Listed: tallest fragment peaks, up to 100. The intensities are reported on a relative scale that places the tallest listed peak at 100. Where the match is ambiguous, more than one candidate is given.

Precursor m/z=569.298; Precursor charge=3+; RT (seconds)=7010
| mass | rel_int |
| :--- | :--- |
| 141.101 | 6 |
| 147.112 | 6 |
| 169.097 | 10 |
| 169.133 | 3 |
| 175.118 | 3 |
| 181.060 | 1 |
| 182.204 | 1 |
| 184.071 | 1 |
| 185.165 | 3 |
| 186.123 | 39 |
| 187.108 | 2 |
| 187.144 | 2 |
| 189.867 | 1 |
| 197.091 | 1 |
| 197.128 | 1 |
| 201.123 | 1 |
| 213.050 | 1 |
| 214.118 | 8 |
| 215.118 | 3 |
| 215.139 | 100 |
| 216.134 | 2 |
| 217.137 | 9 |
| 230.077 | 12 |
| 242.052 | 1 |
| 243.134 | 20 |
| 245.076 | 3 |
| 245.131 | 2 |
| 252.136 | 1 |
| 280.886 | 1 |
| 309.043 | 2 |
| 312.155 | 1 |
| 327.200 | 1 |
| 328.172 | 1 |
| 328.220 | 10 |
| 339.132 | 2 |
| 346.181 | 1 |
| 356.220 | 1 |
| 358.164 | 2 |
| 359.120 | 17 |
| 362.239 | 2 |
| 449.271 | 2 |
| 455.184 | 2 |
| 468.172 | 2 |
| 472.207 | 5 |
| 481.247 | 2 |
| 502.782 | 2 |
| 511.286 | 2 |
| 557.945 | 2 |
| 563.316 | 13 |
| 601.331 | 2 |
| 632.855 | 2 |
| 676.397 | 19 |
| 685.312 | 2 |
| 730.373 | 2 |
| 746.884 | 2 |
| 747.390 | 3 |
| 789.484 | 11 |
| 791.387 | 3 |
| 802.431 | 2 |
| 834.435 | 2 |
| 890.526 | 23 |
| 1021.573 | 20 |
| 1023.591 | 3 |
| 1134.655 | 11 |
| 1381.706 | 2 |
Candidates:
#1 NVNDELMTLLNSSKK	99%
PTMs: none
Chemical formula: C71H124N20O26S
Calculated mass: 1704.8716 Da
Intensity explained: 46%
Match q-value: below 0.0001
Organism: Bdellovibrio bacteriovorus
Neutral mass: 1704.872 Da
Marked peaks: 147.112 y1 | 186.123 a2 | 197.091 b2-NH3 | 214.118 b2 | 216.134 y4-H2O++ | 328.220 internal-TLL | 346.181 internal-LMT | 359.120 internal-NDE | 362.239 y3 | 449.271 y4 | 502.782 y9-NH3++ | 511.286 y9++ | 563.316 y5 | 676.397 y6 | 685.312 b6 | 746.884 y13++ | 747.390 y13++ isotope | 789.484 y7 | 890.526 y8 | 1021.573 y9 | 1134.655 y10

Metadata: Conditions of this sample: organism: Bdellovibrio bacteriovorus; material: cells; extract: whole cell extract; method: Q Exactive, HCD, 120 min gradient. Proteolysis was carried out with trypsin. Fragmentation | HCD.